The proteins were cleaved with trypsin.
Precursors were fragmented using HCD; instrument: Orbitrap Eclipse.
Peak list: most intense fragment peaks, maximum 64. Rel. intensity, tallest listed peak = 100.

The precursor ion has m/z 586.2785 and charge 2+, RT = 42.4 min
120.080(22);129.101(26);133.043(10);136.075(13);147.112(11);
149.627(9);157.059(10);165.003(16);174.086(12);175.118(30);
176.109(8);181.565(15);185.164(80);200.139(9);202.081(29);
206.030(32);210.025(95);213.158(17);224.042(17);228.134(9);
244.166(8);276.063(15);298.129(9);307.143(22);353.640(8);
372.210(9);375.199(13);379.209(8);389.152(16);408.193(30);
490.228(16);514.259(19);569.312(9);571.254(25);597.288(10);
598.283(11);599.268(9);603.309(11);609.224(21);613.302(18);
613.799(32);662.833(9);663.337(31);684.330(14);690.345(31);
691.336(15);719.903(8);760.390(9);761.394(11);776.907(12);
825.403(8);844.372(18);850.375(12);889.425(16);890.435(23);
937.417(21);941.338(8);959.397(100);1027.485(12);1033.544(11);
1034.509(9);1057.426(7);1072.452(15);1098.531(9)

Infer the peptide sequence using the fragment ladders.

The precursor m/z of 586.2785 at charge 2+ translates to a neutral mass of 1170.542 Da.

Stepping through the y ions from the C-terminus, beginning from water plus a proton (19.018):
y1 147.112: +128.094 = K
y2 307.143: +160.031 = C(+57.02)
y3 408.193: +101.050 = T
y4 571.254: +163.061 = Y
y5 684.330: +113.076 = L/I
y6 844.372: +160.042 = C(+57.02)
y7 959.397: +115.025 = D
MH+ exceeds the last y ion by 212.15, corresponding to perhaps L/I + V (order unknown)

That gives [212.15 Da]DC[Carbamidomethyl]LYTC[Carbamidomethyl]K; these steps do not settle the rest. I and L are not distinguished.

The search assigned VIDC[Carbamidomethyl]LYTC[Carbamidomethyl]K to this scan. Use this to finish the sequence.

212.15 Da is VI, whose residues add up to 212.152.
Whole peptide: calculated 1170.541 Da, measured 1170.542.

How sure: 0.99
Labelled peaks: y1 147.112, y2 307.143, y3 408.193, y4 571.254, y5 684.330, y6 844.372, y7 959.397, b2 213.158, y1-H2O 129.101, a2 185.164, int(IDC[Carbamidomethyl]) 389.152, immonium C(cam) 133.043, immonium Y 136.075